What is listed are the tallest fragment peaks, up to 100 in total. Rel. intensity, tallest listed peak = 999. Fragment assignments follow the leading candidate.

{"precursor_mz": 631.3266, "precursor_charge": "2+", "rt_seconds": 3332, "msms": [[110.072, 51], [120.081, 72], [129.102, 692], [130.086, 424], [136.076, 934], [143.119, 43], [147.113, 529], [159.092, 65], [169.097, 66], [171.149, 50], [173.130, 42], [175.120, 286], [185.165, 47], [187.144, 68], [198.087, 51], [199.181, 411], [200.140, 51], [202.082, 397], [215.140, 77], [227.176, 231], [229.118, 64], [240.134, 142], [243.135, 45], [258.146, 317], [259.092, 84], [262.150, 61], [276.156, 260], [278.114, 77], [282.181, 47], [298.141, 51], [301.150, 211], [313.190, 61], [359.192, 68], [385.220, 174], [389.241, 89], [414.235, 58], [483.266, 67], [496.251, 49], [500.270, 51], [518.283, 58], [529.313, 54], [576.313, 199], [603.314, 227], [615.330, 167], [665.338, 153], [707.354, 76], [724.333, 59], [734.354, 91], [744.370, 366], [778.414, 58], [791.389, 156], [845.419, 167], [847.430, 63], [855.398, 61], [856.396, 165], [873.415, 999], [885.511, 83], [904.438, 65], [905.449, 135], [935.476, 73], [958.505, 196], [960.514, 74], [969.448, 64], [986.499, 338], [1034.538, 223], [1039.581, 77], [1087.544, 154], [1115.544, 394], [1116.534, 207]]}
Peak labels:
  147.113 y1 +K
  276.156 y2 +E
  389.241 y3 +L
  518.283 y4 +E
  385.220 b3 +RID
  615.330 b5 +MV
  744.370 b6 +E
  873.415 b7 +E
  986.499 b8 +L
  1115.544 b9 +E
  129.102 y1-H2O
  130.086 y1-NH3
  258.146 y2-H2O
  500.270 y4-H2O
  1087.544 y9-H2O
  855.398 b7-H2O
  856.396 b7-NH3
  845.419 a7
  958.505 a8
First choice: RIDMVEELEK, 99%
Mods: none
Molecular formula: C53H92N14O19S
Precursor error: +0.2 ppm
Explained intensity: 48%
Backbone bonds with an ion: 6 of 9
Neutral mass: 1260.639 Da
Order not fixed by the main ion series: R1-D3, M4-V5

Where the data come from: The sample originates from Solanum lycopersicum. Experimental condition: strain: Micro-Tom; material: stamens from 10 mm floral buds. The digest was prepared with trypsin. Run on Q Exactive.